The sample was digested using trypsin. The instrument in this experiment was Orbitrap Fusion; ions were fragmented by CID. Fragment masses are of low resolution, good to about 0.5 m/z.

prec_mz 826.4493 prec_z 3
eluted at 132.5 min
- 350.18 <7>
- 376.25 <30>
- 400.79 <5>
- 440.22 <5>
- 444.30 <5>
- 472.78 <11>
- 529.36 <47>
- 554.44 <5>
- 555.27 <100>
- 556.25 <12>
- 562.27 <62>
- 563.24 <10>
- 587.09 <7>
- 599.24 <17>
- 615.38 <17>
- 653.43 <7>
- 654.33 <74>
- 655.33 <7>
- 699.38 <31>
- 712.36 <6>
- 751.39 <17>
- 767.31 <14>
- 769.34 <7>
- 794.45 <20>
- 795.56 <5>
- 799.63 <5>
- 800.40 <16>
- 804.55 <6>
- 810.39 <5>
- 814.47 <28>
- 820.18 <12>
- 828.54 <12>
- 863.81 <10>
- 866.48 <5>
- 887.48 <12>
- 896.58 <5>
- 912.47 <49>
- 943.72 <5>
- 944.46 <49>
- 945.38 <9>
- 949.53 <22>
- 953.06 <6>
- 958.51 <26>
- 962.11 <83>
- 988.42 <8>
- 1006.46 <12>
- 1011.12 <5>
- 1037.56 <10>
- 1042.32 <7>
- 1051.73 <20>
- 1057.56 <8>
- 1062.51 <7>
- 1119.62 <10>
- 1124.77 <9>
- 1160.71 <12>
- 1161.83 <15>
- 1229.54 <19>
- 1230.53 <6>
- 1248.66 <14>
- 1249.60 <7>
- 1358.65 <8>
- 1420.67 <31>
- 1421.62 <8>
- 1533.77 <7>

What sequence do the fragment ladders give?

The precursor is at m/z 826.4493, its charge is 3+, and its neutral mass is 2476.326 Da.

y ions, from the C-terminus, starting at water plus a proton (19.018):
y1 376.25: +357.23 = K(+229.16)
y2 562.27: +186.02 = W
y3 699.38: +137.11 = H
y4 800.40: +101.02 = T
y5 887.48: +87.08 = S
y6 944.46: +56.98 = G
y7 1057.56: +113.10 = L/I
y9 1229.54: +171.98 = a gap that fits A + T, or D + G (order open)
y10 1358.65: +129.11 = E
From the last y ion to the intact peptide (MH+): 1118.68 = a stretch of undetermined residues

b ladder (N-terminus first), start = proton (1.007):
b2 440.22: +439.21 = a gap that fits L/I + P, after taking off the terminal +229.16 (order open)
b3 555.27: +115.05 = D
b4 654.33: +99.06 = V
b5 751.39: +97.06 = P
b 1006.46: +255.07 = a gap that fits R + V (order open)
b 1119.62: +113.16 = L/I
b 1248.66: +129.04 = E
b 1420.67: +172.01 = a gap that fits A + T, or D + G (order open)
b 1533.77: +113.10 = L/I

The steps fix [gap 439.21]DVP[gap 255.07]LE[gap 172.01]LGSTHWK(tmt), where a mass stands for residues that they leave open. Any L could be I.

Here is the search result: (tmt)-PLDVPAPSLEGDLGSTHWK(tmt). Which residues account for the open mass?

Gap 439.21 -> (tmt)-PL (439.300)
Gap 255.07 -> APS (255.122)
Gap 172.01 -> GD (172.048)
The whole peptide comes to 2476.337 Da, against 2476.326 measured.

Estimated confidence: 99%
Assigned peaks: 376.25: y1 +K(tmt) | 562.27: y2 +W | 699.38: y3 +H | 350.18: y3 2+ | 800.40: y4 +T | 400.79: y4 2+ | 887.48: y5 +S | 444.30: y5 2+ | 944.46: y6 +G | 472.78: y6 2+ | 1057.56: y7 +L | 529.36: y7 2+ | 1229.54: y9 +GD | 615.38: y9 2+ | 1358.65: y10 +E | 828.54: y13 2+ +PSL | 863.81: y14 2+ +A | 912.47: y15 2+ +P | 962.11: y16 2+ +V | 440.22: b2 +(tmt)-PL | 555.27: b3 +D | 654.33: b4 +V | 751.39: b5 +P | 1006.46: b8 +APS | 1119.62: b9 +L | 1248.66: b10 +E | 653.43: b11 2+ +G | 1420.67: b12 +D | 1533.77: b13 +L | 767.31: b13 2+ | 958.51: b17 2+ | 1051.73: b18 2+ +W | 953.06: y16-H2O 2+ | 804.55: b6-H2O | 988.42: b8-H2O | 949.53: b17-H2O 2+ | 794.45: a6 | 556.25: b3 M+1 | 563.24: y2 M+1 | 655.33: b4 M+1 | 945.38: y6 M+1 | 1230.53: y9 M+1 | 1249.60: b10 M+1 | 1421.62: b12 M+1